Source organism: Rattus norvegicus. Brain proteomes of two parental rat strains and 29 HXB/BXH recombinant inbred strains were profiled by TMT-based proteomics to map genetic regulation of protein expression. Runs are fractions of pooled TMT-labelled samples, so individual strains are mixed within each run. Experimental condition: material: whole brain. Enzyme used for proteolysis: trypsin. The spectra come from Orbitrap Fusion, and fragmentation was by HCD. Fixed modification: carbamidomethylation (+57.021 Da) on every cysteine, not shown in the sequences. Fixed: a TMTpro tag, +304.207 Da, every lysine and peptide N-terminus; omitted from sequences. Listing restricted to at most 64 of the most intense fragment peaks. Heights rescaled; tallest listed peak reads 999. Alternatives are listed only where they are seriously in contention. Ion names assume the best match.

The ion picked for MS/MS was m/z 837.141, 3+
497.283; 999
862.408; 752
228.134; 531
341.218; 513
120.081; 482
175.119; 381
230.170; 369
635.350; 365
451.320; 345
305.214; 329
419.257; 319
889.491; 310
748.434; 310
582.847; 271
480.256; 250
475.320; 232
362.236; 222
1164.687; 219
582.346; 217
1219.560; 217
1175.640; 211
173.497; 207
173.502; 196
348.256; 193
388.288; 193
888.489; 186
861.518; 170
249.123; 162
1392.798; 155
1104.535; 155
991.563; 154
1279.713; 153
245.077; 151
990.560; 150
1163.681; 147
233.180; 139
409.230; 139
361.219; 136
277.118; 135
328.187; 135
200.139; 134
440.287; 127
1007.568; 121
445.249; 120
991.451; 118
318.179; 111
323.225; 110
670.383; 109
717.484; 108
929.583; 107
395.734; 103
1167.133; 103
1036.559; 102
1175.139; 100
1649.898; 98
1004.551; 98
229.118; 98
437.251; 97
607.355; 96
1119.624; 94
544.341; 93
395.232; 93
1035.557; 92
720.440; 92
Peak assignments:
| m/z | ion |
|---|---|
| 120.081 | immonium F |
| 175.119 | y(1) |
| 305.214 | intact tag |
| 362.236 | b(1) |
| 475.320 | b(2) |
| 480.256 | y(4)-NH3 |
| 497.283 | y(4) |
| 582.346 | y(7) 2+ |
| 582.847 | y(7) 2+ 13C |
| 607.355 | a(3) |
| 635.350 | b(3) |
| 720.440 | a(4) |
| 748.434 | b(4) |
| 861.518 | b(5) |
| 929.583 | y(5) |
| 990.560 | b(6) |
| 991.563 | b(6) 13C |
| 1163.681 | y(7) |
Best match: GLCLLEQIDSFKPPQR (99%)
Mods: only the fixed ones
Share of listed intensity explained: 37%
Protein's organism: Rattus norvegicus
Order not fixed by the main ion series: Q7-D9, S10-F11, P13-Q15